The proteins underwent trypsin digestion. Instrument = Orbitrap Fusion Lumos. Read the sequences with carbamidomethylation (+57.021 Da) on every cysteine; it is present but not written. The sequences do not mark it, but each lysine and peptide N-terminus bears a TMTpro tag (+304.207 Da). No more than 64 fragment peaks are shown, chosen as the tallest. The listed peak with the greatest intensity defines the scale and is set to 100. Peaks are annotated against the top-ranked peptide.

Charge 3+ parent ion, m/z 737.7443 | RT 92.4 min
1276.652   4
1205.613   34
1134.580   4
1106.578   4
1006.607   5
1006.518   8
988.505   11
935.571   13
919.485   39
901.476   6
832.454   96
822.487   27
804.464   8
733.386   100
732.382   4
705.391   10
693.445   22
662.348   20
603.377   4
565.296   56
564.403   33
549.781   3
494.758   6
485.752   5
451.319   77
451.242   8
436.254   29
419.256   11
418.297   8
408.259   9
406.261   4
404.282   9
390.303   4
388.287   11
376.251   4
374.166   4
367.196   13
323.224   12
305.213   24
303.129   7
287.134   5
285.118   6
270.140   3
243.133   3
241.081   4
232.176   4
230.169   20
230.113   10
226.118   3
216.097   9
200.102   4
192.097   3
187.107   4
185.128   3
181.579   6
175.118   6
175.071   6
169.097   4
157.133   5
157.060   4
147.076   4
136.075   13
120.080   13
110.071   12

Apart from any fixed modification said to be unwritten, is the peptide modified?
No modifications to list.

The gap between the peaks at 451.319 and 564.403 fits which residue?
The gap comes to 113.084. The residue that fits is leucine or isoleucine (L/I), residue mass 113.084.

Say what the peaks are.
mz,ion
451.319,y1 +K
564.403,y2 +L
693.445,y3 +E
822.487,y4 +E
935.571,y5 +I
1006.607,y6 +A
436.254,b1 +M
565.296,b2 +E
662.348,b3 +P
733.386,b4 +A
832.454,b5 +V
919.485,b6 +S
1006.518,b7 +S
1134.580,b8 +Q
1205.613,b9 +A
1276.652,b10 +A
901.476,b6-H2O
988.505,b7-H2O
408.259,a1
705.391,a4
804.464,a5
1106.578,a8
147.076,int SS-CO
157.060,int SS-H2O
157.133,int AI-CO
169.097,int PA
175.071,int SS
185.128,int AI
187.107,int VS
200.102,int QA
216.097,int SQ
243.133,int IE
285.118,int SSQ-H2O
287.134,int SQA
303.129,int SSQ
374.166,int SSQA
305.213,cleaved tag

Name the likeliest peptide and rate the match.
MEPAVSSQAAIEELK [confident, 99%]